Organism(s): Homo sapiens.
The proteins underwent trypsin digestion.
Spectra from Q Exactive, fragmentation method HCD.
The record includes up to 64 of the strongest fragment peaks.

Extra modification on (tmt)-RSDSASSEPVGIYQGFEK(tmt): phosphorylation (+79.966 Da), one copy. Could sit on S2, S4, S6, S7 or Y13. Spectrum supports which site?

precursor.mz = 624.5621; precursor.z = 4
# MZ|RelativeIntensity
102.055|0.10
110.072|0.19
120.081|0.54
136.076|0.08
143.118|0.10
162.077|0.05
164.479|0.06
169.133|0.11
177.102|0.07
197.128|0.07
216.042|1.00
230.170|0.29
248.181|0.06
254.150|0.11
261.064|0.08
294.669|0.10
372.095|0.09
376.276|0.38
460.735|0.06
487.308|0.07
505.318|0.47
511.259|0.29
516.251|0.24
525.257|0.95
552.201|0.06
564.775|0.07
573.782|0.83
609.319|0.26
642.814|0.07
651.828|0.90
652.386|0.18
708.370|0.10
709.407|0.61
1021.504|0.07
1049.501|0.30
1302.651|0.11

The peptide is (tmt)-RSDSASSEPVGIY(ph)QGFEK(tmt), with the modification on Y13. The fragment evidence, b8++ at 525.257, b9++ at 573.782 and b11++ at 651.828, agrees with Y13 but not with S7. The evidence from b8++ at 525.257, b9++ at 573.782 and b11++ at 651.828 fits Y13 and not S6. The ions b8++ at 525.257, b9++ at 573.782 and b11++ at 651.828 fit Y13 and not S4.

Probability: 99%
Explained peaks: 102.055: imm. E, 120.081: imm. F, 136.076: imm. Y, 169.133: internal-PV-CO, 197.128: internal-PV, 216.042: imm. Y(ph), 230.170: tag ion, 254.150: internal-PVG, 294.669: b3++, 372.095: internal-Y(ph)Q, 376.276: y1, 460.735: b7++, 487.308: y2-H2O, 505.318: y2, 516.251: b8-H2O++, 525.257: b8++, 564.775: b9-H2O++, 573.782: b9++, 651.828: b11++, 652.386: y3, 708.370: b12++, 709.407: y4, 1021.504: a8, 1049.501: b8, 1302.651: b11